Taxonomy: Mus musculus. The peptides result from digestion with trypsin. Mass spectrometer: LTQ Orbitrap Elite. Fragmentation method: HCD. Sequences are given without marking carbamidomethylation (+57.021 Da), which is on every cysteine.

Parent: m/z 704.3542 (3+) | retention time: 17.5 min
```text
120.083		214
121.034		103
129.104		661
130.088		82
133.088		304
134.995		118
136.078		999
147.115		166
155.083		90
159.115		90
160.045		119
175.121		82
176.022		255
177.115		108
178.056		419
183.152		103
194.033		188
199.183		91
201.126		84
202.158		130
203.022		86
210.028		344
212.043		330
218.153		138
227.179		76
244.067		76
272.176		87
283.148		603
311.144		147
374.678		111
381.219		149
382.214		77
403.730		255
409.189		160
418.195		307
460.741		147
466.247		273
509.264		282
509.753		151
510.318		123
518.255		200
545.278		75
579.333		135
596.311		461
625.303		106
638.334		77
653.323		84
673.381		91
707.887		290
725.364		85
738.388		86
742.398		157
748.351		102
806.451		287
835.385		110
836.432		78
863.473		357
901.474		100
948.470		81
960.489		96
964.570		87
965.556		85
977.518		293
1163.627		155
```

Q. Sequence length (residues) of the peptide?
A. Peptide length = 20 residues.

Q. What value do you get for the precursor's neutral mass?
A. Subtract 1.00728 from the m/z and multiply the result by 3: 2110.041 Da.

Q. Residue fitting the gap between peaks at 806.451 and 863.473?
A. The gap amounts to 57.022; the matching residue is glycine (G) at residue mass 57.021.

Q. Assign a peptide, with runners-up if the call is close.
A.
1. YFKGDHSISVNGPLSGAYAK 99%

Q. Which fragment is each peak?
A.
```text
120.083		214 F immonium
121.034		103 ?
129.104		661 y1-H2O
130.088		82 y1-NH3
133.088		304 ?
134.995		118 ?
136.078		999 Y immonium
147.115		166 y1
155.083		90 internal-GP
159.115		90 ?
160.045		119 ?
175.121		82 ?
176.022		255 ?
177.115		108 ?
178.056		419 ?
183.152		103 ?
194.033		188 ?
199.183		91 ?
201.126		84 y2-NH3
202.158		130 ?
203.022		86 ?
210.028		344 ?
212.043		330 ?
218.153		138 y2
227.179		76 ?
244.067		76 ?
272.176		87 ?
283.148		603 a2
311.144		147 b2
374.678		111 b6(2+)
381.219		149 y3
382.214		77 internal-NGPL
403.730		255 y8(2+)
409.189		160 b7-H2O(2+)
418.195		307 b7(2+)
460.741		147 ?
466.247		273 ?
509.264		282 ?
509.753		151 ?
510.318		123 ?
518.255		200 b9(2+)
545.278		75 ?
579.333		135 ?
596.311		461 y6
625.303		106 ?
638.334		77 ?
653.323		84 b12(2+)
673.381		91 ?
707.887		290 ?
725.364		85 ?
738.388		86 ?
742.398		157 y15-NH3(2+)
748.351		102 b6
806.451		287 y8
835.385		110 b7
836.432		78 ?
863.473		357 y9
901.474		100 ?
948.470		81 b8
960.489		96 y10-NH3
964.570		87 ?
965.556		85 ?
977.518		293 y10
1163.627		155 y12
```